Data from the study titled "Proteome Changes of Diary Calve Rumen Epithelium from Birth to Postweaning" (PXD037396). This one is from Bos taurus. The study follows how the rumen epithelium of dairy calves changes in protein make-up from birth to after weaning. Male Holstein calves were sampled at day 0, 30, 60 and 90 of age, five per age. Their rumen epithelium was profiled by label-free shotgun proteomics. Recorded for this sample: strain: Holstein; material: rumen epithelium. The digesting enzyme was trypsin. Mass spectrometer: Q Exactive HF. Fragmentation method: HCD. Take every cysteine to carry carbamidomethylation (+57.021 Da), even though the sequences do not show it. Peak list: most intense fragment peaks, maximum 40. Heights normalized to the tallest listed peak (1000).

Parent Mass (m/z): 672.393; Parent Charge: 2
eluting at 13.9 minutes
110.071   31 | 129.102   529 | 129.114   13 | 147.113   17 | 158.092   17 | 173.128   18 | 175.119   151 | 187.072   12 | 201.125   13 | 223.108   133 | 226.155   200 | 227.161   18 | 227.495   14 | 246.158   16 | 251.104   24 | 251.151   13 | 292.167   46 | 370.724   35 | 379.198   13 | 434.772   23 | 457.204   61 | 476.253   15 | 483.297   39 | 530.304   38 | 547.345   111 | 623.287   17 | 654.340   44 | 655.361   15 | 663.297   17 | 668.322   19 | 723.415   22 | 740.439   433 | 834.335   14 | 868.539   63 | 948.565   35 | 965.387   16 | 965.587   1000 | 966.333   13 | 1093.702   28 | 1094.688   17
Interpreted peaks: y9 (965.587), y7 (740.439), int KP (226.155), y1 (175.119), a2 (223.108), y10^2+ (547.345), y8 (868.539), int YK (292.167), y9^2+ (483.297), y5 (530.304), y9-NH3 (948.565), y7^2+ (370.724), b2 (251.104), y8^2+ (434.772), y7-NH3 (723.415), y1-NH3 (158.092), y2 (246.158), b4 (476.253), b3 (379.198), immonium R (129.114)
Shortlist:
* SYKPKPIGNLAR | near certain
Bond coverage: 7 of 11 | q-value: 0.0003 | Protein's organism: Bos taurus | Precursor neutral mass: 1342.771 Da | Order not fixed by the main ion series: S1-Y2, P6-I7, G8-L10